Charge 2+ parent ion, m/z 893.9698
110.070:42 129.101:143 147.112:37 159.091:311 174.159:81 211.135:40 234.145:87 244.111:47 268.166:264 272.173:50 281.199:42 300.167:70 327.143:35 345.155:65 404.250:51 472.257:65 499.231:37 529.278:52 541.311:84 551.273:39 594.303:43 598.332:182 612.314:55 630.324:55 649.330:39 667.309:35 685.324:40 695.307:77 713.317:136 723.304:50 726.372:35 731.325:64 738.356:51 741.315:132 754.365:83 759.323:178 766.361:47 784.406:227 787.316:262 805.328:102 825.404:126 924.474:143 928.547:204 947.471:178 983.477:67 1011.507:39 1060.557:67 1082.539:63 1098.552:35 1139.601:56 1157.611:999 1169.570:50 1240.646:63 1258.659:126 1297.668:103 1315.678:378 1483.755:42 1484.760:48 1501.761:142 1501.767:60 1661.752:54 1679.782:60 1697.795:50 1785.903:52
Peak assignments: imm(H) = 110.070; y1-H2O = 129.101; y1 = 147.112; imm(W) = 159.091; y2 = 234.145; b3-H2O = 268.166; internal WGT-H2O = 327.143; internal WGT = 345.155; y4 = 404.250; b4 = 472.257; b5 = 529.278; y5 = 541.311; y6 = 598.332; b6-H2O = 612.314; b6 = 630.324; internal PLYWGH = 754.365; y7 = 784.406; y8 = 947.471; y9 = 1060.557; y10-H2O = 1139.601; y10 = 1157.611; y11-H2O = 1240.646; y11 = 1258.659; y12-H2O = 1297.668; y12 = 1315.678; y13-H2O = 1483.755; y13-H2O 13C = 1484.760; y13 = 1501.761
Ranked matches:
#1 ATIWGTPLYWGHAVSK 99%
PTMs: none
Precursor neutral mass: 1785.925 Da
Residues the ladder does not order: A1-I3, A13-V14

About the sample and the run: Digested with trypsin.